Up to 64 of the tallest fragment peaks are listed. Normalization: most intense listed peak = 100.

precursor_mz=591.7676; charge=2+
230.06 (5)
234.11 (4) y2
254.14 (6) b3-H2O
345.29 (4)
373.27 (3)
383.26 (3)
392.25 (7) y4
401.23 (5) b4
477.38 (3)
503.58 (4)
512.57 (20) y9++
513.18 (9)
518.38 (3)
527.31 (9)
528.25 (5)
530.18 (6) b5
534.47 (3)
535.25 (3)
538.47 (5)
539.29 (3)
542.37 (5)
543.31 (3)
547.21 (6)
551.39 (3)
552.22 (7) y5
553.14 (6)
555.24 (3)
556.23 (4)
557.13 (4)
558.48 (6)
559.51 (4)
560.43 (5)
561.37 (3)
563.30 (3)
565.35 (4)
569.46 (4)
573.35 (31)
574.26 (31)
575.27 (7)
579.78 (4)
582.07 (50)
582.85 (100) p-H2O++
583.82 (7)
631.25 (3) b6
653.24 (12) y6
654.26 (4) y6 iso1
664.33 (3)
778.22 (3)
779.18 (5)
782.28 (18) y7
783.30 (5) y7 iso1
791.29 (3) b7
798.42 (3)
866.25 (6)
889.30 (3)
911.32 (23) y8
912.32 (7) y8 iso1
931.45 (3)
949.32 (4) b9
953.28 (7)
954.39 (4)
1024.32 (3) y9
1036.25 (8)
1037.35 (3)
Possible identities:
1) GTIEETC(+57.02)GTSK, 99%
Theoretical neutral mass: 1181.5234 Da | Mass error: -2.3 ppm | Explained intensity: 44% | Backbone bonds with an ion: 7 of 10 | Order not shown by the fragments: G1-T2, G8-T9, S10-K11

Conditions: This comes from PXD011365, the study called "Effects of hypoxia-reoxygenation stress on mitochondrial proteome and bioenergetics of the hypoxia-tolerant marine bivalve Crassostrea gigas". Organism(s): Magallana gigas. Proteins were subjected to digestion with trypsin. Low-resolution MS/MS; allow 0.5 m/z on fragment masses.